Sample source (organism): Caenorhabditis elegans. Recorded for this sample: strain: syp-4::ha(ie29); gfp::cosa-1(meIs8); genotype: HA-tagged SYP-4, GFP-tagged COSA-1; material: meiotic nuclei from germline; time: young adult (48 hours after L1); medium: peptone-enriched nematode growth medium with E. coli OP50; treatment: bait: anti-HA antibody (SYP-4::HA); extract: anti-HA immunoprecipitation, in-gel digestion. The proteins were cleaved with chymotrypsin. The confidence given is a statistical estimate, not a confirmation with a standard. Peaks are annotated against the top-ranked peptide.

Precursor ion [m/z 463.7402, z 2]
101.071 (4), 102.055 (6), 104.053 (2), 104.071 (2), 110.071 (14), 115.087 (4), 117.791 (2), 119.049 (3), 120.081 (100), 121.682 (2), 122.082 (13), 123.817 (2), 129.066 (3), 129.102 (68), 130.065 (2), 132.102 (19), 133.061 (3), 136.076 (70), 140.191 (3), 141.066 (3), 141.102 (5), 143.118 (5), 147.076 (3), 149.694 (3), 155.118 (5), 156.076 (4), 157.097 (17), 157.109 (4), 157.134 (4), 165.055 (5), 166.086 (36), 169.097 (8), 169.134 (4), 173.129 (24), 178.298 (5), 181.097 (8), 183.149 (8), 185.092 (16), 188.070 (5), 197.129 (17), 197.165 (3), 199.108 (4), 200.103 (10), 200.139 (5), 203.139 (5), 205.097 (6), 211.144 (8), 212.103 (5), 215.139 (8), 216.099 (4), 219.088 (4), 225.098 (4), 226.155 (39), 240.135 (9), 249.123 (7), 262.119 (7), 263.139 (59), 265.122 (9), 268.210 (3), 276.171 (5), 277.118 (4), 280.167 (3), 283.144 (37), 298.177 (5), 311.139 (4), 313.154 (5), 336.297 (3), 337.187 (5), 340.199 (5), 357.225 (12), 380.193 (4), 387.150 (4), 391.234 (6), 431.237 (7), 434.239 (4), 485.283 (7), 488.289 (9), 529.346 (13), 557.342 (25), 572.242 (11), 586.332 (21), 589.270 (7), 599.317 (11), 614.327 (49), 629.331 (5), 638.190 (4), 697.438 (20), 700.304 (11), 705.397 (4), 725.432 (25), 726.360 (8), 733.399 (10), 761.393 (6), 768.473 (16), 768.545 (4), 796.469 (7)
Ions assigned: y1 +F = 166.09; y2 +F = 313.15; y5 +RQE = 726.36; b3 +SIR = 357.23; b4 +Q = 485.28; b5 +E = 614.33; b6 +F = 761.39; b3-NH3 = 340.20; a2 = 173.13; a5 = 586.33; a6 = 733.40; immonium Q = 101.07; immonium E = 102.06; immonium F = 120.08
Proposed peptides:
#1 SIRQEFF, favoured
Measured neutral mass: 925.466 Da